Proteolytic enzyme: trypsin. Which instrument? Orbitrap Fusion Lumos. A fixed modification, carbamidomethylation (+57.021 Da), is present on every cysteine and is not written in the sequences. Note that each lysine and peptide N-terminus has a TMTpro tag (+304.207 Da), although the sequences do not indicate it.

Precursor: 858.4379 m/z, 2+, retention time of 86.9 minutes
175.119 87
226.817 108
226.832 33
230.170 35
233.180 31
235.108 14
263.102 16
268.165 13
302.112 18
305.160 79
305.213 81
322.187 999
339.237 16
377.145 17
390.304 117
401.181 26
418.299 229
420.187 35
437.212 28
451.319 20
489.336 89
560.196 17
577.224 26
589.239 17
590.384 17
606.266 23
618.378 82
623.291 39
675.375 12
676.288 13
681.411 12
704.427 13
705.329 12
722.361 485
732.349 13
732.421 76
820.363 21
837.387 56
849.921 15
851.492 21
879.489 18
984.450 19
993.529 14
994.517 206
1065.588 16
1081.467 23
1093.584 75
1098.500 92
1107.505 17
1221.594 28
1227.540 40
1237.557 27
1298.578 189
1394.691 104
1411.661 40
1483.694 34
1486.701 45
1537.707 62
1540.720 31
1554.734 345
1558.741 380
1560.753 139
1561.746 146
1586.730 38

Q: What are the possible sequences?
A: IAENFDVWDFR (prob. 0.99)

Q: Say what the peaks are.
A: y1 +R (175.119); y2 +F (322.187); y3 +D (437.212); y4 +W (623.291); y5 +V (722.361); y6 +D (837.387); y7 +F (984.450); y8 +N (1098.500); y9 +E (1227.540); y10 +A (1298.578); b1 +I (418.299); b2 +A (489.336); b3 +E (618.378); b4 +N (732.421); b5 +F (879.489); b6 +D (994.517); b7 +V (1093.584); b9 +WD (1394.691); y2-NH3 (305.160); y3-NH3 (420.187); y4-NH3 (606.266); y5-NH3 (705.329); y6-NH3 (820.363); y8-NH3 (1081.467); a1 (390.304); a3 (590.384); a4 (704.427); a5 (851.492); a7 (1065.588); parent-NH3++ (849.921); int FD-CO (235.108); int FD (263.102); int WD (302.112); int NFD (377.145); int DVW (401.181); tag ion (305.213)

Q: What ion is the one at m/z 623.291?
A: m/z 623.291 is y4: the last 4 residues (WDFR), charge 1+.